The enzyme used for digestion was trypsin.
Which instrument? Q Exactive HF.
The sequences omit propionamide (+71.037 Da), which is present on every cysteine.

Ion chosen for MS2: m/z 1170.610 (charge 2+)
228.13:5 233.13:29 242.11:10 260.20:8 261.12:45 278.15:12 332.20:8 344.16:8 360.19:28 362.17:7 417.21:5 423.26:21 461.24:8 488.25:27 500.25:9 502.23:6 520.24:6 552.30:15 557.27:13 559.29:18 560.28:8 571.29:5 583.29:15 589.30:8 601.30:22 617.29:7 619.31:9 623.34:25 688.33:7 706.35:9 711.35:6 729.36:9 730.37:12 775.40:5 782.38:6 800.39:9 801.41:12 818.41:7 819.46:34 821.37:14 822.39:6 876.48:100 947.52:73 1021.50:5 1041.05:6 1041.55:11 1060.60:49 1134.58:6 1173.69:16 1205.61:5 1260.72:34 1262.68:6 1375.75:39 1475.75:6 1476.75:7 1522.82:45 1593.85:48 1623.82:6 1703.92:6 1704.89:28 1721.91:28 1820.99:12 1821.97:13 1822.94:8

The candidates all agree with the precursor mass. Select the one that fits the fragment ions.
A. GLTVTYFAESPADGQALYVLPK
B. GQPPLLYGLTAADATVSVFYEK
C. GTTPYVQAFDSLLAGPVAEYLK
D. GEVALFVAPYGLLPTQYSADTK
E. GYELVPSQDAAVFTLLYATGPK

Choose C, GTTPYVQAFDSLLAGPVAEYLK.

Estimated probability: 99%
What each peak is:
228.13: VQ internal
233.13: PY-CO internal
242.11: b3-H2O+
260.20: y2+
261.12: PY internal
344.16: TPY-H2O internal
360.19: PYV internal
362.17: TPY internal
423.26: y3+
461.24: TPYV internal
488.25: PYVQ internal
502.23: b5-H2O+
520.24: b5+
552.30: y4+
559.29: PYVQA internal
601.30: b6-H2O+
619.31: b6+
623.34: y5+
706.35: PYVQAF internal
729.36: b7-H2O+
800.39: b8-H2O+
818.41: b8+
819.46: y7+
876.48: y8+
947.52: y9+
1041.05: y19++
1041.55: y19++ 13C
1060.60: y10+
1173.69: y11+
1260.72: y12+
1375.75: y13+
1522.82: y14+
1593.85: y15+
1704.89: y16-NH3+
1721.91: y16+
1820.99: y17+